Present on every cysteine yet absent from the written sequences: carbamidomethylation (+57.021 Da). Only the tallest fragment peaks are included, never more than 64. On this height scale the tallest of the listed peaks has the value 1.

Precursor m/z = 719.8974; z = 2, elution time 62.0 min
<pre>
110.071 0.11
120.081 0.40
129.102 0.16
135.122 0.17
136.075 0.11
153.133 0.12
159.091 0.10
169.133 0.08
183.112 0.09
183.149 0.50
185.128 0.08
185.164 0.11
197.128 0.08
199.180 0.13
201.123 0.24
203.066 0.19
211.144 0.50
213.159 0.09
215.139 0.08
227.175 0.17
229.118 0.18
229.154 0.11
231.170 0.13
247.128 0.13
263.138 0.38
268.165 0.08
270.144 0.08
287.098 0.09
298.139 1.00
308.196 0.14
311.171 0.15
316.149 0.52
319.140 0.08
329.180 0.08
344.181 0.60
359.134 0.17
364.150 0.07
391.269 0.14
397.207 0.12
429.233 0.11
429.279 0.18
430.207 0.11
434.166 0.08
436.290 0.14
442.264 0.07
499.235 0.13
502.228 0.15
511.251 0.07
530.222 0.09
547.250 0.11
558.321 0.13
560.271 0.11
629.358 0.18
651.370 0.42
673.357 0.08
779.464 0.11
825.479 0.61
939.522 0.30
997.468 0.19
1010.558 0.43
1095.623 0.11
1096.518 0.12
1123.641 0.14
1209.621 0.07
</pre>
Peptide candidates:
  LDGNFLKPPIPLD (confident)
Mods: none | Matched intensity: 20% | Protein's organism: Mus musculus
What each peak is: 247.128 [y2], 344.181 [y3], 651.370 [y6], 779.464 [y7], 229.118 [b2], 547.250 [b5], 1095.623 [b10], 530.222 [b5-NH3], 201.123 [a2], 120.081 [imm F]

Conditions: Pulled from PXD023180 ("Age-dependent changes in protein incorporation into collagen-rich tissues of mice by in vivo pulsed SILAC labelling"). Sample: Mus musculus. Experimental condition: treatment: pulsed SILAC heavy lysine diet. Digest: trypsin. Ion dissociation was performed by HCD.